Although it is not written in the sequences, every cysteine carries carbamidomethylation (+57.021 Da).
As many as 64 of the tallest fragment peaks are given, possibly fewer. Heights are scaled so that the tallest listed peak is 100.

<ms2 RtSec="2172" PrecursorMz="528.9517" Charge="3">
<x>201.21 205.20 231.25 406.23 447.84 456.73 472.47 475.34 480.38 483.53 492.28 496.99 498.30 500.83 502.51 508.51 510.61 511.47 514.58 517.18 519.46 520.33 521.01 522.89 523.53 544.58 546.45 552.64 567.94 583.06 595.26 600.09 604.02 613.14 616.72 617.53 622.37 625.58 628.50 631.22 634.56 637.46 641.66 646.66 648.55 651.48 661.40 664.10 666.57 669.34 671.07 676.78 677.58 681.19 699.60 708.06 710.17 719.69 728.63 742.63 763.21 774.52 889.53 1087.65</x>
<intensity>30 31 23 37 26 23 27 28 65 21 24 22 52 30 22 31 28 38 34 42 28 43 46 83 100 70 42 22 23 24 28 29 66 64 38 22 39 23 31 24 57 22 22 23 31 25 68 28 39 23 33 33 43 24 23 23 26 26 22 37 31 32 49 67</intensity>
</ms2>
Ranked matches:
  TMKHPTDLDASKIK 0.99
Modified residues: none; Chemical formula: C68H117N19O22S; Calculated monoisotopic mass: 1583.8341 Da; Intensity explained: 30%; Bond coverage: 10 of 13; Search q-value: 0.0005; Taxon: Pogona vitticeps; Observed mass: 1583.833 Da
Labelled peaks: a2 = 205.20 | b7²⁺ = 406.23 | y4 = 475.34 | b4 = 498.30 | b9²⁺ = 520.33 | y10²⁺ = 544.58 | y5 = 546.45 | b5 = 595.26 | y11²⁺ = 613.14 | y6 = 661.40 | y12²⁺ = 676.78 | y13²⁺ = 742.63 | y7 = 774.52 | y8 = 889.53 | y10 = 1087.65

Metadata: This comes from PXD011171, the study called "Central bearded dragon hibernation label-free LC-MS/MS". The sample material stems from Pogona vitticeps. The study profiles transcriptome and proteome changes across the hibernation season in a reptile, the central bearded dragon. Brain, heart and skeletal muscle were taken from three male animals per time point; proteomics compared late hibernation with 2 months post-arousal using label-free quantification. enzyme=trypsin. Instrument: Orbitrap Fusion Lumos. Fragments were measured at unit resolution, so match them within 0.5 m/z.